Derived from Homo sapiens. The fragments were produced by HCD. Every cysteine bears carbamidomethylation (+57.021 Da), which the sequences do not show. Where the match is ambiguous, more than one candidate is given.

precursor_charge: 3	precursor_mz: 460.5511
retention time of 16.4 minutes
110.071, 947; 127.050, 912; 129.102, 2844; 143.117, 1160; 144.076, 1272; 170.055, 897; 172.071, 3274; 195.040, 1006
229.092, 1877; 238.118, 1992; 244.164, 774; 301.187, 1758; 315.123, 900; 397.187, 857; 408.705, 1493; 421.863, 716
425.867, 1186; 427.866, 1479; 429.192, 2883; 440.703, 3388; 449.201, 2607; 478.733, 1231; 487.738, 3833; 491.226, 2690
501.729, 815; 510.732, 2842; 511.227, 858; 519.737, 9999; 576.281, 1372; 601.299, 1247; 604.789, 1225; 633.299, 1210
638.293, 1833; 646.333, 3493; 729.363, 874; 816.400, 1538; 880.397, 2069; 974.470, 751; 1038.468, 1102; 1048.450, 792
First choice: NGGLGTSM[+15.9949]GCKGPK - 0.99
Precursor mass error: -1.3 ppm
Explained intensity: 71%
Measured neutral mass: 1378.631 Da
Order not fixed by the main ion series: G9-K11, P13-K14
Matched peaks:
110.071, 947 = n/a; 127.050, 912 = n/a; 129.102, 2844 = y1-H2O; 143.117, 1160 = n/a; 144.076, 1272 = a2; 170.055, 897 = n/a; 172.071, 3274 = b2; 195.040, 1006 = n/a
229.092, 1877 = b3; 238.118, 1992 = n/a; 244.164, 774 = y2; 301.187, 1758 = y3; 315.123, 900 = n/a; 397.187, 857 = y7++; 408.705, 1493 = y8-CH4SO++; 421.863, 716 = n/a
425.867, 1186 = n/a; 427.866, 1479 = n/a; 429.192, 2883 = n/a; 440.703, 3388 = y8++; 449.201, 2607 = n/a; 478.733, 1231 = n/a; 487.738, 3833 = y10-CH4SO++; 491.226, 2690 = y9++
501.729, 815 = n/a; 510.732, 2842 = y10-H2O++; 511.227, 858 = y10-NH3++; 519.737, 9999 = y10++; 576.281, 1372 = y11++; 601.299, 1247 = y13-CH4SO++; 604.789, 1225 = y12++; 633.299, 1210 = y13++
638.293, 1833 = n/a; 646.333, 3493 = y6; 729.363, 874 = y7-CH4SO; 816.400, 1538 = y8-CH4SO; 880.397, 2069 = y8; 974.470, 751 = y10-CH4SO; 1038.468, 1102 = y10; 1048.450, 792 = n/a